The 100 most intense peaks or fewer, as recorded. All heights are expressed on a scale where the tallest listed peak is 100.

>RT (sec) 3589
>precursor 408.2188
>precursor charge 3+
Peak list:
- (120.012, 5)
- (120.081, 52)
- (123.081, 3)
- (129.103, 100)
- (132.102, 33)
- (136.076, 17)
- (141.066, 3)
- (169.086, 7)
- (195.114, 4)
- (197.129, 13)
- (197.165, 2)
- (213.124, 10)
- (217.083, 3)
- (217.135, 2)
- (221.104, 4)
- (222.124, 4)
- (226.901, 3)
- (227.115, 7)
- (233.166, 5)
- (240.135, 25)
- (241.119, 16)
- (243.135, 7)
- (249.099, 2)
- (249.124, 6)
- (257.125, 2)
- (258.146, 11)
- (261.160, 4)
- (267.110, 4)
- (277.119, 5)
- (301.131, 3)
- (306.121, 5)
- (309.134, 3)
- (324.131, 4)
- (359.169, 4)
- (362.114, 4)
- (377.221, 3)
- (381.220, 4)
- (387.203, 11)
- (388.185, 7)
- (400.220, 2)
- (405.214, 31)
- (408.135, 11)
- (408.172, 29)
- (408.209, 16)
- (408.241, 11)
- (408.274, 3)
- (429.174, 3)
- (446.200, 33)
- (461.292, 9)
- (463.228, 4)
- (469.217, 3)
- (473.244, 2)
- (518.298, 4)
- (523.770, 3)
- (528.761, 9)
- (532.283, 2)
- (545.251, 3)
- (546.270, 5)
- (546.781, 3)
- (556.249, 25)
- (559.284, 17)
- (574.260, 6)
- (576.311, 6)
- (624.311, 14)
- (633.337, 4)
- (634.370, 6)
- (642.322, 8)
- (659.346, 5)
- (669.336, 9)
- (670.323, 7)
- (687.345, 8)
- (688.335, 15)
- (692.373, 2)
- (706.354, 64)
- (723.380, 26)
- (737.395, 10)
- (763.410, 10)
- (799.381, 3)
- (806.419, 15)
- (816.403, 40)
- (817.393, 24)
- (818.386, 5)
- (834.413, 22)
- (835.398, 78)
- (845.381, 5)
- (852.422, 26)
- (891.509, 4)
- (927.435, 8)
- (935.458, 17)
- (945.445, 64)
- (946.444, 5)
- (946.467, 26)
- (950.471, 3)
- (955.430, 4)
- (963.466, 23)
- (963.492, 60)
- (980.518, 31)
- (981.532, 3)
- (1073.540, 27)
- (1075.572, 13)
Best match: KEFLSRSDQL (99%)
Elemental formula: C53H87N15O18
Bonds covered: 6 of 9
Source protein: Protein transport protein Sec31A (SEC31A, O94979)
Species: Homo sapiens
Neutral mass: 1221.635 Da
Fragment ions: 963.49 b8, 120.08 immonium F, 132.10 y1, 446.20 int. SRSD, 405.21 b3, 1073.54 b9-H2O, 946.47 b8-NH3, 240.14 b2-H2O, 241.12 b2-NH3, 258.15 b2, 387.20 b3-H2O, 687.35 y6-H2O, 243.14 y2-NH3, 388.19 b3-NH3, 518.30 b4, 381.22 b6 2+, 359.17 int. RSD, 377.22 a3, 473.24 b8-H2O 2+

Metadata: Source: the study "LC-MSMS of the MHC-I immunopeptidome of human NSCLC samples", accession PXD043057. The sample material stems from Homo sapiens. Sample conditions: material: lung tumor tissue; clinical group: non-small cell lung carcinoma; extract: MHC class I immunoprecipitation (W6/32), eluted peptides. The peptides were analyzed without enzymatic digestion. MS/MS acquired on orbitrap.